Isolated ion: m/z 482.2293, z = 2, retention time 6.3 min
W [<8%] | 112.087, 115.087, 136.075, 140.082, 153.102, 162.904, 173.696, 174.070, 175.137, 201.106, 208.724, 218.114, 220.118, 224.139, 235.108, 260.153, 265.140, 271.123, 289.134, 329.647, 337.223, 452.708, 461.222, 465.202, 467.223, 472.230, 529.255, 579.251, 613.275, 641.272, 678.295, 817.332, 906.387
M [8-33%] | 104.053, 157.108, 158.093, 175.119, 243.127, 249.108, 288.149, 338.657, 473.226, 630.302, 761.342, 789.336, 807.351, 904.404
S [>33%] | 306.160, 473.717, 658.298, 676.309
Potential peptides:
* RMPSGEMR [99%]
PTMs: none; Chemical formula: C37H66N14O12S2; Theoretical neutral mass: 962.4426 Da; Precursor error: +1.5 ppm; Matched intensity: 80%; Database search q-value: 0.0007; Precursor neutral mass: 962.444 Da; Termini: one end was not made by the enzyme; Residues the ladder does not order: none
Peak annotations:
b6: 658.298
y2: 306.160
prec-NH3^2: 473.717
y6: 676.309
y1: 175.119
y7: 807.351
a6: 630.302
b7: 789.336
y1-H2O: 157.108
Imm-M: 104.053
b2: 288.149
y1-NH3: 158.093
y6^2: 338.657
a7: 761.342
prec-H2O^2: 473.226
y2-NH3: 289.134
b6-NH3: 641.272
b5: 529.255
Imm-R-NH3: 112.087
b2-NH3: 271.123
a2: 260.153
y5: 579.251
b6^2: 329.647
b4: 472.230

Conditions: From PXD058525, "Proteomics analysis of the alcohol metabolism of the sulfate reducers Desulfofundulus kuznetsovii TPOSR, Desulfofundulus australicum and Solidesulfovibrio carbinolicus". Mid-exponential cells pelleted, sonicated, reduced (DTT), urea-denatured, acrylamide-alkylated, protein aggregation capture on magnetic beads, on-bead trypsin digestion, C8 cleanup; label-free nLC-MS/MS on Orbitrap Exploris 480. The sample: organism: Desulfofundulus kuznetsovii; strain: TPOSR; material: cells; genotype: wild type; treatment: electron donor: butanol; dose: 5 mM; medium: sulfate basal medium with cobalt and vitamin B12; time: mid-exponential phase; setting: 55 °C. Protease for the digest: trypsin. Instrument: Orbitrap Exploris 480, HCD.